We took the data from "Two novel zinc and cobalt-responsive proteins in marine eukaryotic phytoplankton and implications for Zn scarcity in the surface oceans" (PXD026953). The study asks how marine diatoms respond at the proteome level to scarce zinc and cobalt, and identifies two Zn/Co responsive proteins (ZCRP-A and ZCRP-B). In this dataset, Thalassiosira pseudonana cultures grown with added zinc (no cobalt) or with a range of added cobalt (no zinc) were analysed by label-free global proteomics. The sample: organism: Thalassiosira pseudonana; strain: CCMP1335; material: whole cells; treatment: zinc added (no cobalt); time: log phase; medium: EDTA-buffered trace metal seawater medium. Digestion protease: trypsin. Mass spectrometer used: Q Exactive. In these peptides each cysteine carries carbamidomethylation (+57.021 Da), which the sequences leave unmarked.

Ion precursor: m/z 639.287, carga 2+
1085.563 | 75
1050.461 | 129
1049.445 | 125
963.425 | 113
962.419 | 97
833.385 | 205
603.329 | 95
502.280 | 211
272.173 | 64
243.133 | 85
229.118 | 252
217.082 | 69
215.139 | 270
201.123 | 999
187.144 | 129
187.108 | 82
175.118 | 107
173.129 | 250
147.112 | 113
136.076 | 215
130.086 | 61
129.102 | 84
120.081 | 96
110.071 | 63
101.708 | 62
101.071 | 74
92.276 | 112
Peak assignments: a2 at 201.123, b2 at 229.118, y4 at 502.280, y7 at 833.385, y9 at 1049.445, y8 M+1 at 963.425, y1 at 175.118, y8 at 962.419, y5 at 603.329, int(SE) at 217.082
Ranking:
1. DLSEDDTPMVR: 99%
Chemical formula: C51H84N14O22S
Theoretical neutral mass: 1276.5605 Da
Explained intensity: 54%
Bond coverage: 6 of 10
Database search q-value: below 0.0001
Source protein: TOG domain-containing protein (THAPSDRAFT_24146, B8C992)
Location: 297-307
Precursor neutral mass: 1276.559 Da